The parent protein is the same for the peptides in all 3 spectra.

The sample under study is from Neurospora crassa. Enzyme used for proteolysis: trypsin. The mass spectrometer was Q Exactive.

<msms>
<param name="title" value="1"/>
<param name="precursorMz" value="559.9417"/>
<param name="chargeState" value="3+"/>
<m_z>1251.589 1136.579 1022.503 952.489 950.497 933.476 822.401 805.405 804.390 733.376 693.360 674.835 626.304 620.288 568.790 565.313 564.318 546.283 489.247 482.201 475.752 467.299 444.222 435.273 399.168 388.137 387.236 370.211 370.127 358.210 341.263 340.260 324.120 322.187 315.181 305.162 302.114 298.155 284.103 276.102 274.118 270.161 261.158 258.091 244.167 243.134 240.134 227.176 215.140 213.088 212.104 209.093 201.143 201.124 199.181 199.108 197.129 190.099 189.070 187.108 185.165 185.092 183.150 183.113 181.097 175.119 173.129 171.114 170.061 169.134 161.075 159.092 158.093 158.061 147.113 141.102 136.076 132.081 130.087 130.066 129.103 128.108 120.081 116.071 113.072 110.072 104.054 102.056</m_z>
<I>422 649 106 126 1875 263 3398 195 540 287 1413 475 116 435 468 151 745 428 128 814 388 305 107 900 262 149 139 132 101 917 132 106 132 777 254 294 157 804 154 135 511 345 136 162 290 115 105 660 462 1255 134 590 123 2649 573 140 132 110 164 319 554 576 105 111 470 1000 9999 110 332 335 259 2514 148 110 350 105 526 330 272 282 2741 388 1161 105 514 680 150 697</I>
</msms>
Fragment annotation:
102.056 → imm. E
120.081 → imm. F
158.093 → y1-17
159.092 → imm. W
173.129 → a2
175.119 → y1
183.113 → b2-18
185.092 → int PD-28
201.124 → b2
213.088 → int PD
215.140 → int LE-28
243.134 → int LE
261.158 → int IF
274.118 → int DW-28
302.114 → int DW
305.162 → y2-17
315.181 → int WK
322.187 → y2
370.127 → int EEE-18
388.137 → int EEE
399.168 → int PDW
435.273 → y3
444.222 → int WKE
475.752 → y7^2
564.318 → y4
568.790 → y8^2
626.304 → y9^2
674.835 → y10^2
693.360 → y5
804.390 → y6-18
822.401 → y6
933.476 → y7-17
950.497 → y7
1136.579 → y8
1251.589 → y9
Candidate peptides:
1) SLEPDWKEEEIFR	99%

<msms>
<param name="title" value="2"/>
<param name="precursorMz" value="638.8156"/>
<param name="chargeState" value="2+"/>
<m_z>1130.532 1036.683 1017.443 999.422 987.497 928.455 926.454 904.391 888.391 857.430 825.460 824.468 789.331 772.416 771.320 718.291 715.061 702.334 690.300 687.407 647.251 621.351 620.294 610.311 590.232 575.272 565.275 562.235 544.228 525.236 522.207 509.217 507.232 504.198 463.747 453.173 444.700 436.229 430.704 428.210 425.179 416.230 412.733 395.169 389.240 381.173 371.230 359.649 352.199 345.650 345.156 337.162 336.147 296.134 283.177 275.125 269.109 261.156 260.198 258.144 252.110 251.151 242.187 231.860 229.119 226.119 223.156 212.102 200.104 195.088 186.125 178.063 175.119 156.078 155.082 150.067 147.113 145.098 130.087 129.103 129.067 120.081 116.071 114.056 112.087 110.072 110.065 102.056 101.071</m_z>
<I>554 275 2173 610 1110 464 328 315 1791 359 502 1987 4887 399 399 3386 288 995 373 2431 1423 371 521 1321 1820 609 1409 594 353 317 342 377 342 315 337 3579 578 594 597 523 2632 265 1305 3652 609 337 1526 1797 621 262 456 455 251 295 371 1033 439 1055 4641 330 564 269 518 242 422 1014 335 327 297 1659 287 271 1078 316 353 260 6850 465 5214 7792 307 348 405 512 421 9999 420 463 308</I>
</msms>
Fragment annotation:
101.071 → int GA-28
102.056 → imm. E
110.072 → imm. H
114.056 → b1
129.067 → int GA
129.103 → y1-18
130.087 → y1-17
147.113 → y1
195.088 → int HG
200.104 → int GAA
229.119 → int VE
242.187 → y2-18
260.198 → y2
275.125 → int HH
337.162 → int HGAA
359.649 → b7^2
371.230 → y3-18
389.240 → y3
395.169 → b8^2
412.733 → y8^2
425.179 → a4
444.700 → b9^2
453.173 → b4
509.217 → b10^2
562.235 → a5
590.232 → b5
647.251 → b6
687.407 → y7
690.300 → a7
718.291 → b7
771.320 → b8-18
789.331 → b8
824.468 → y8
888.391 → b9
999.422 → b10-18
1017.443 → b10
1130.532 → b11
Candidate peptides:
1) [Acetyl]-ASDHHGAAVELK	99%

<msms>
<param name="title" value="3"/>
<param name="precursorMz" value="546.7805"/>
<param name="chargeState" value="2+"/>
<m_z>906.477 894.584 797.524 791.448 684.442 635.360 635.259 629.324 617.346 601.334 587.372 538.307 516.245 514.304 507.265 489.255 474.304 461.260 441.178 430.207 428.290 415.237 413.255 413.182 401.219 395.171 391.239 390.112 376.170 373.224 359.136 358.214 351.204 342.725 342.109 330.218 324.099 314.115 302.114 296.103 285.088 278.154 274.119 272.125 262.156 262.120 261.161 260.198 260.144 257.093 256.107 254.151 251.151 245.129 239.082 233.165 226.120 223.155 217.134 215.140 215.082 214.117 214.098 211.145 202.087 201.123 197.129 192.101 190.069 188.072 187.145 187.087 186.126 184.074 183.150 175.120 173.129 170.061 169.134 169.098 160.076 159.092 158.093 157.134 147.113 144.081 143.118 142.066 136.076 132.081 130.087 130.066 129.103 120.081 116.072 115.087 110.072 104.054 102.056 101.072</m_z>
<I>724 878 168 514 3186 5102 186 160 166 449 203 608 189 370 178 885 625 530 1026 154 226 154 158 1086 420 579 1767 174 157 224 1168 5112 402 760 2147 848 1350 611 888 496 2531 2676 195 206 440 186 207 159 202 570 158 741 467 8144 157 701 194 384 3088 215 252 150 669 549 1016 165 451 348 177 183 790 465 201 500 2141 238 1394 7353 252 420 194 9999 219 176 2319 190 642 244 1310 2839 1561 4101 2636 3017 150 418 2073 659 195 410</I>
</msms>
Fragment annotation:
104.054 → imm. M
120.081 → imm. F
129.103 → y1-18
130.087 → y1-17
147.113 → y1
159.092 → imm. W
254.151 → int GVP
260.144 → y2-18
272.125 → int DGV
274.119 → a2
278.154 → y2
302.114 → b2
358.214 → int PFI
359.136 → b3
391.239 → y3
401.219 → int GVPF
489.255 → int PFIM
538.307 → y4
635.360 → y5
791.448 → y7
906.477 → y8
Candidate peptides:
1) WDGVPFIMK	99%

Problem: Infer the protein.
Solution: Glucose-6-phosphate 1-dehydrogenase (NCU09111, Q7RV86).

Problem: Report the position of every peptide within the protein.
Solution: ASDHHGAAVELK (2-13), SLEPDWKEEEIFR (172-184), WDGVPFIMK (332-340).

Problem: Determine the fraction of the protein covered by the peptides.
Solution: The peptides cover 34 of the 506 residues, i.e. 7%.